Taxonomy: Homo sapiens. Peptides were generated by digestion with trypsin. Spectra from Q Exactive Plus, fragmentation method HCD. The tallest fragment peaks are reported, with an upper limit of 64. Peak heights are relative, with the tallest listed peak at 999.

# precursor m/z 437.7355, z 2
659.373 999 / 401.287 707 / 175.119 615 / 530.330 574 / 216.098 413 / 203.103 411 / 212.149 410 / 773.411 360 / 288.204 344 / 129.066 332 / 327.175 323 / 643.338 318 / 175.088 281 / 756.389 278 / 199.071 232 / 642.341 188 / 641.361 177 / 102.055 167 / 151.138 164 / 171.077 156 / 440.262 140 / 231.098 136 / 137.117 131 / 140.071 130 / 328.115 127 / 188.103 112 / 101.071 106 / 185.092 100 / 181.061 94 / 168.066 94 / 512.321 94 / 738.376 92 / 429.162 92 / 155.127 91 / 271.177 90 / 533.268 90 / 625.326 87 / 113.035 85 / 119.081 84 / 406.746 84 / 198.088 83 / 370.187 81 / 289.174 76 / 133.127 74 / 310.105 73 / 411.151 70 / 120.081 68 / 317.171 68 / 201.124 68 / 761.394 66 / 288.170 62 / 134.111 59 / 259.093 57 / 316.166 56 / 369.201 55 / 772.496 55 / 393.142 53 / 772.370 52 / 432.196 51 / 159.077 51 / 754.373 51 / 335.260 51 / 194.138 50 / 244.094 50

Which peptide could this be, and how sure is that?
  TNEELLR, probability 99%

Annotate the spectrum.
y_1 175.119
y_2 288.204
y_3 401.287
y_4 530.330
y_5 659.373
y_6 773.411
b_2 216.098
y_2-NH3 271.177
y_4-H2O 512.321
y_5-H2O 641.361
y_5-NH3 642.341
y_6-NH3 756.389
b_2-H2O 198.088
b_2-NH3 199.071
b_3-NH3 328.115
a_2 188.103
internal-EE-CO 231.098
internal-NE 244.094
internal-EE 259.093
imm E 102.055

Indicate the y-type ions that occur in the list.
y1, y2, y3, y4, y5 and y6.

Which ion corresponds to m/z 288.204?
The peak at m/z 288.204 is the ion y_2, which here means the last 2 residues (LR), charge 1+.